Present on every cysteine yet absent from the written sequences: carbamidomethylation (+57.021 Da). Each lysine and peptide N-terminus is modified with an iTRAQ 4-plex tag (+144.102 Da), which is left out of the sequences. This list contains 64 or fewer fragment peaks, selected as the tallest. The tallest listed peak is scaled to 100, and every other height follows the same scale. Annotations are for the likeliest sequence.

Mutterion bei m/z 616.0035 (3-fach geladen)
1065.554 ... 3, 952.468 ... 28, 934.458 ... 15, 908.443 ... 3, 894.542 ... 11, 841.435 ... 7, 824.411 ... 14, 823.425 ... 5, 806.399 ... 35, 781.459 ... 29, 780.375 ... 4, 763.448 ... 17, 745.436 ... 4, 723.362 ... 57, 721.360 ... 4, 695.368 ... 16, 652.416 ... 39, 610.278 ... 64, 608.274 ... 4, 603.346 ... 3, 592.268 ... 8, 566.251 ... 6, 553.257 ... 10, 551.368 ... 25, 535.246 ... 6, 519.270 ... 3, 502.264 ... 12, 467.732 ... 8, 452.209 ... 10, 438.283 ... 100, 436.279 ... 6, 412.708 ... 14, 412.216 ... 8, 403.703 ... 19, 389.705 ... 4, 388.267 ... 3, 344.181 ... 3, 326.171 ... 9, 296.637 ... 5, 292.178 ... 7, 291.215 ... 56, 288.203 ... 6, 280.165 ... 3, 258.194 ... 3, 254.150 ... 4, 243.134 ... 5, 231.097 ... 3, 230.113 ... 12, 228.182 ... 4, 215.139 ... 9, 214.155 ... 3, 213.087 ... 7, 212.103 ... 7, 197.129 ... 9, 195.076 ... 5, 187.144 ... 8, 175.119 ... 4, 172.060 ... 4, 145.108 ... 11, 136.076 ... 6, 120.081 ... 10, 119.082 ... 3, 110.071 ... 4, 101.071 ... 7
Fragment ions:
  291.215 y1
  438.283 y2
  551.368 y3
  652.416 y4
  781.459 y5
  894.542 y6
  292.178 b1
  452.209 b2
  553.257 b3
  610.278 b4
  723.362 b5
  824.411 b6
  952.468 b7
  1065.554 b8
  763.448 y5-H2O
  535.246 b3-H2O
  592.268 b4-H2O
  806.399 b6-H2O
  934.458 b7-H2O
  695.368 a5
  187.144 int(LT-CO)
  197.129 int(LT-H2O)
  212.103 int(TQ-H2O)
  213.087 int(ET-H2O)
  215.139 int(LT)
  230.113 int(TQ)
  231.097 int(ET)
  243.134 int(IE)
  326.171 int(IET-H2O)
  344.181 int(IET)
  101.071 immonium Q
  120.081 immonium F
  145.108 whole tag
Best match: FCTGLTQIETLFK - 0.99
Mods: only the fixed ones
Elemental formula: C79[13C]6H136N18[15N]2O23S
Precursor error: -3.4 ppm
Backbone bonds with an ion: 12 of 12
Protein match: Creatine kinase B-type (Ckb, Q04447)
Position in protein: 253-265
Protein's organism: Mus musculus
Neutral mass: 1844.989 Da
Stretches of unproven order: none

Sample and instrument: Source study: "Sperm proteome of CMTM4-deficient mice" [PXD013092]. Taxonomy: Mus musculus. Sample details: material: sperm; itraq mix: Cmtm4 knockout and wild type. Enzyme: trypsin. The spectra were recorded on Q Exactive.